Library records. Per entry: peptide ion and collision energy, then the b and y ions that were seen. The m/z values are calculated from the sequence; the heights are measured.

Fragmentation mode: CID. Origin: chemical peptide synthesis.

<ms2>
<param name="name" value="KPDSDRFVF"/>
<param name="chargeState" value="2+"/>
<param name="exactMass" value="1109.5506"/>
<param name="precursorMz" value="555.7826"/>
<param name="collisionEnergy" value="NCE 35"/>
<productMz>166.0863 226.1550 265.1547 341.1819 342.1792 350.1747 385.6952 412.2231 423.7089 428.2140 443.2087 473.2431 491.7351 543.2409 568.3242 683.3511 699.3420 770.3832 846.4105 885.4101 945.4789 982.4629</productMz>
<intensity>30 240 10 120 20 30 10 10 80 20 30 909 509 130 190 50 30 440 20 519 40 999</intensity>
<annotation>"y1" "b2" "y2" "b3" "y5^2+" "b6^2+" "y6^2+" "y3" "b7^2+" "b4" "y7^2+" "b8^2+" "y8^2+" "b5" "y4" "y5" "b6" "y6" "b7" "y7" "b8" "y8"</annotation>
</ms2>

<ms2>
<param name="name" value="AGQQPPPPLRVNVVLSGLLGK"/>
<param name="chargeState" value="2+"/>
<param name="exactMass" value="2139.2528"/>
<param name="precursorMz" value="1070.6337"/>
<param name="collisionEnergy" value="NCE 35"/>
<productMz>317.2183 385.1830 430.3024 482.2358 487.3239 574.3559 579.2885 628.3489 677.8831 687.4399 727.4174 732.9667 773.3940 783.9594 786.5084 827.4754 830.0194 855.9861 878.5458 885.5768 886.4781 912.5281 942.5751 969.0702 997.5809 999.6197 1006.6044 1035.1151 1042.5792 1098.6881 1141.6477 1254.7892 1255.6906 1354.7590 1453.8274 1464.9260 1561.9789 1566.9115 1653.9435 1659.0316 1756.0844 1824.0491</productMz>
<intensity>30 20 20 30 50 110 10 10 20 110 50 20 20 40 70 20 90 90 999 30 40 200 70 30 100 40 60 30 110 20 30 20 40 70 100 20 30 100 30 70 60 30</intensity>
<annotation>"y3" "b4" "y4" "b5" "y5" "y6" "b6" "b12^2+" "b13^2+" "y7" "b14^2+" "y14^2+" "b8" "b15^2+" "y8" "b16^2+" "y16^2+" "b17^2+" "y17^2+" "y9" "b9" "b18^2+" "y18^2+" "b19^2+" "b20^2+" "y10" "y19^2+" "y20^2+" "b10" "y11" "b11" "y12" "b12" "b13" "b14" "y14" "y15" "b15" "b16" "y16" "y17" "b18"</annotation>
</ms2>

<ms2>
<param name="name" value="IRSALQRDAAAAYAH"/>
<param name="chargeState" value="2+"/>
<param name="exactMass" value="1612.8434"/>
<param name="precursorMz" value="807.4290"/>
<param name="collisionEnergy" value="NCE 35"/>
<productMz>270.1924 357.2245 390.1772 428.2616 461.2143 470.7698 532.2514 541.3456 541.8069 577.3254 603.2885 612.8440 629.3204 669.4042 672.8364 674.3256 694.3757 729.8942 750.8870 789.3526 825.5054 940.5323 945.4537 1073.5123 1082.6066 1153.6437 1186.5963 1224.6808 1257.6334 1344.6655 1458.7811</productMz>
<intensity>50 20 30 20 80 200 70 50 10 90 40 170 10 140 60 829 230 999 170 290 90 470 20 20 10 20 30 20 40 100 20</intensity>
<annotation>"b2" "b3" "y3" "b4" "y4" "b8^2+" "y5" "b5" "b10^2+" "b11^2+" "y6" "b12^2+" "y12^2+" "b6" "y13^2+" "y7" "b13^2+" "b14^2+" "y14^2+" "y8" "b7" "b8" "y9" "y10" "b10" "b11" "y11" "b12" "y12" "y13" "b14"</annotation>
</ms2>

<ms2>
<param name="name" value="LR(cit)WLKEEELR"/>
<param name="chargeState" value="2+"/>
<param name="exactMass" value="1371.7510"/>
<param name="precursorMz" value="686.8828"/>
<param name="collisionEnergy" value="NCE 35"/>
<productMz>271.1765 288.2030 402.2165 414.2423 417.2456 457.2558 458.7585 478.7636 543.2849 546.2882 551.7982 570.3398 599.8270 630.3408 675.3308 803.4258 827.4774 916.5098 956.5200 1085.5626 1102.5891 1198.6466</productMz>
<intensity>60 90 30 30 60 90 20 10 30 90 639 40 10 60 220 230 10 200 30 80 999 20</intensity>
<annotation>"b2" "y2" "y6^2+" "b6^2+" "y3" "b3" "y7^2+" "b7^2+" "b8^2+" "y4" "y8^2+" "b4" "b9^2+" "y9^2+" "y5" "y6" "b6" "y7" "b7" "b8" "y8" "b9"</annotation>
</ms2>

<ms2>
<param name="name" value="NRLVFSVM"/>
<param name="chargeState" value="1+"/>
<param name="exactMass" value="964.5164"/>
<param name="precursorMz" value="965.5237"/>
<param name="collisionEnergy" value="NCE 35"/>
<productMz>271.1513 384.2354 483.2272 582.2956 630.3722 717.4042 816.4727 851.4808</productMz>
<intensity>37 111 185 37 148 382 999 123</intensity>
<annotation>"b2" "b3" "y4" "y5" "b5" "b6" "b7" "y7"</annotation>
</ms2>

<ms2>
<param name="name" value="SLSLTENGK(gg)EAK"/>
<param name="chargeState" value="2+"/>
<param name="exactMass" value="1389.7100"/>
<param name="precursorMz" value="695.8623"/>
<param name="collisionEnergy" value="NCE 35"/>
<productMz>201.1234 218.1499 288.1554 347.1925 401.2395 495.7462 502.2871 552.2882 587.2910 589.3304 595.8042 631.3297 646.3519 652.3463 745.3727 760.3948 802.3941 889.4374 990.4850 1044.5320 1103.5691 1173.5746 1190.6012 1244.6117</productMz>
<intensity>30 40 80 90 20 120 50 180 360 90 999 50 220 30 30 340 20 410 679 130 110 130 140 130</intensity>
<annotation>"b2" "y2" "b3" "y3" "b4" "y8^2+" "b5" "y9^2+" "b10^2+" "y4" "y10^2+" "b6" "y5" "y11^2+" "b7" "y6" "b8" "y7" "y8" "b9" "y9" "b10" "y10" "b11"</annotation>
</ms2>

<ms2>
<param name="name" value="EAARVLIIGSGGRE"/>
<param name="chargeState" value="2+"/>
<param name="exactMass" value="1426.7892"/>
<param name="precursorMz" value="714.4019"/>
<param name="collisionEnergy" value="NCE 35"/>
<productMz>272.1241 361.1830 418.2045 428.2252 505.2365 527.2936 562.2579 562.8248 578.8435 614.3621 640.3777 649.8806 675.3420 753.4617 788.4261 866.5458 901.5101 923.5673 1000.5786 1010.5993 1067.6207 1124.6422</productMz>
<intensity>30 20 20 60 20 40 130 50 20 20 260 999 140 160 120 150 140 40 120 40 30 30</intensity>
<annotation>"b3" "y3" "y4" "b4" "y5" "b5" "y6" "b12^2+" "y11^2+" "y12^2+" "b6" "y13^2+" "y7" "b7" "y8" "b8" "y9" "b9" "y10" "b10" "b11" "b12"</annotation>
</ms2>